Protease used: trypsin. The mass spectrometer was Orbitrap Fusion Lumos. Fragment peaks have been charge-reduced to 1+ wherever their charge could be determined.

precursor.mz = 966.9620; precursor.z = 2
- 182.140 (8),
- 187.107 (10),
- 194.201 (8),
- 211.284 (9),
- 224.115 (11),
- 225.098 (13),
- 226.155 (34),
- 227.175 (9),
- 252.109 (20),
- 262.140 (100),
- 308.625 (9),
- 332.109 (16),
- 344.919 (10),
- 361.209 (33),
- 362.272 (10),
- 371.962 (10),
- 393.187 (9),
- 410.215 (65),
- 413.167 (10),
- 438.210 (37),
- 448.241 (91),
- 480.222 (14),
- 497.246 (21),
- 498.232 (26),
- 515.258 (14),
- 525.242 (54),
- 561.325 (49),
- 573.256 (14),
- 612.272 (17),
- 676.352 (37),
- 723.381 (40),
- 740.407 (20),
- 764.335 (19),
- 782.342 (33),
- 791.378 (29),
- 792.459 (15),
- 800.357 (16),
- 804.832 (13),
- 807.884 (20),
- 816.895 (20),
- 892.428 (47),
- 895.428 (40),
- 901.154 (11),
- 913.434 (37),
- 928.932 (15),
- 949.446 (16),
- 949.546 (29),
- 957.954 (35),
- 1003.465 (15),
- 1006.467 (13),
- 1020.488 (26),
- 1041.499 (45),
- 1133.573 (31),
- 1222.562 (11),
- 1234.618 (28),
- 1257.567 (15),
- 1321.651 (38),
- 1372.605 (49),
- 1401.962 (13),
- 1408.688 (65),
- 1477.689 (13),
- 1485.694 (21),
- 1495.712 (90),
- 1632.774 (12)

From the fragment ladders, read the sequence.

Precursor neutral mass is 1931.909 Da (m/z 966.9620, charge state 2+).

y series, C-terminal end first, starting from the mass of water plus a proton (19.018):
y2 262.140: +243.122 = possibly D + K, or R + S (order not shown)
y3 361.209: +99.069 = V
y4 448.241: +87.032 = S
y5 561.325: +113.084 = L/I
y6 676.352: +115.027 = D
y7 791.378: +115.026 = D
y8 892.428: +101.050 = T
y9 1020.488: +128.060 = Q
y10 1133.573: +113.085 = L/I
y11 1234.618: +101.045 = T
y12 1321.651: +87.033 = S
y13 1408.688: +87.037 = S
y14 1495.712: +87.024 = S
y15 1632.774: +137.062 = H
How far from the last y ion to MH+? 300.14 = a stretch that the mass alone does not identify

From the N-terminus, the b series, with one proton (1.007) as its origin:
b2 187.107: +186.100 = possibly S + V (order not shown)
b4 438.210: +251.103 = possibly H + N (order not shown)
b5 525.242: +87.032 = S
b6 612.272: +87.030 = S
b8 800.357: +188.085 = possibly S + T (order not shown)
b9 913.434: +113.077 = L/I
b10 1041.499: +128.065 = Q
b12 1257.567: +216.068 = possibly D + T, or E + S (order not shown)
b13 1372.605: +115.038 = D
b14 1485.694: +113.089 = L/I

The complement of y 1632.774 lies 114.04 from b 187.107: N

These steps get as far as [gap 186.100]NHSSSTLQTDDLSV[gap 243.122], leaving the gaps open. L stands for leucine or isoleucine, which have the same mass.

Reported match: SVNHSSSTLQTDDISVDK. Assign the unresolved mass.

186.100 = SV (calculated 186.100)
243.122 = DK (calculated 243.122)
The whole peptide comes to 1931.907 Da, against 1931.909 measured.

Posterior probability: 0.99
Peak annotations:
ion	m/z
y2	262.140
y3	361.209
y4	448.241
y5	561.325
y6	676.352
y7	791.378
y8	892.428
y9	1020.488
y10	1133.573
y11	1234.618
y12	1321.651
y13	1408.688
y14	1495.712
y15	1632.774
y15++	816.895
b2	187.107
b4	438.210
b5	525.242
b6	612.272
b8	800.357
b9	913.434
b10	1041.499
b12	1257.567
b13	1372.605
b14	1485.694
y9-NH3	1003.465
y14-H2O	1477.689
y15-H2O++	807.884
b8-H2O	782.342
b9-H2O	895.428
a4	410.215
a5	497.246
parent-H2O++	957.954
internal-NH-CO	224.115
internal-HS	225.098
internal-NH	252.109
internal-TDD	332.109